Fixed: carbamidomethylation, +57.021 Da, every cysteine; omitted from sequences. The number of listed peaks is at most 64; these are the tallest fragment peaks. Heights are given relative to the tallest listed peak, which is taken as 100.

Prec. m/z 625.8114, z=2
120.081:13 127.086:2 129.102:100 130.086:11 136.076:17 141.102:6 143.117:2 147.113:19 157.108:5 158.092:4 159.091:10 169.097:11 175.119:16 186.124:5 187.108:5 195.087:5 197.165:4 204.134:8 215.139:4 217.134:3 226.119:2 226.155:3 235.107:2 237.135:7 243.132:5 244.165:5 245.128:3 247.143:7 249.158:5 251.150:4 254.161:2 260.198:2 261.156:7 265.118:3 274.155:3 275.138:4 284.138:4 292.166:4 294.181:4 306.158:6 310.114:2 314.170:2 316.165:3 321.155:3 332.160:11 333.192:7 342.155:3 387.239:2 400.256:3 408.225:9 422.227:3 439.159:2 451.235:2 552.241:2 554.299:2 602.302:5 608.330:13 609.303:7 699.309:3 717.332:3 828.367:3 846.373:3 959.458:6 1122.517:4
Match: KYIEDGHFGGK
Reliability: very strong
Not ruled out: none found
Modified residues: none
Explained intensity: 54%
Backbone bonds with an ion: 9 of 10
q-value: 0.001
Neutral mass: 1249.608 Da
Order taken from the database: G6-H7
Fragment annotation:
- y1-H2O+, 129.102
- y1+, 147.113
- immonium Y, 136.076
- immonium F, 120.081
- y1-NH3+, 130.086
- y4+, 408.225
- y2+, 204.134
- y3+, 261.156
- y9+, 959.458
- y6+, 602.302
- y2-H2O+, 186.124
- y2-NH3+, 187.108
- y10+, 1122.517
- b2+, 292.166
- b2-NH3+, 275.138
- y8+, 846.373
- y7+, 717.332
- b2-H2O+, 274.155
- y8-H2O+, 828.367
- internal-GHF, 342.155
- internal-EDGH, 439.159
- b3-H2O+, 387.239
- internal-DGH, 310.114

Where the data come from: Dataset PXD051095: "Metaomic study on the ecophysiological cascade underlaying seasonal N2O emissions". Bead-beating in TEAB/NaDOC/B-PER, TCA precipitation, urea, DTT/IAA, trypsin digestion, HLB SPE; nanoLC C18 150-min gradient on Q Exactive Plus, DDA top10 HCD. Experimental condition: organism: wastewater treatment plant microbial community; extract: total protein, tryptic peptides. Proteins were cut into peptides with trypsin. The peptide ions were fragmented by HCD; the mass spectrometer was Q Exactive Plus.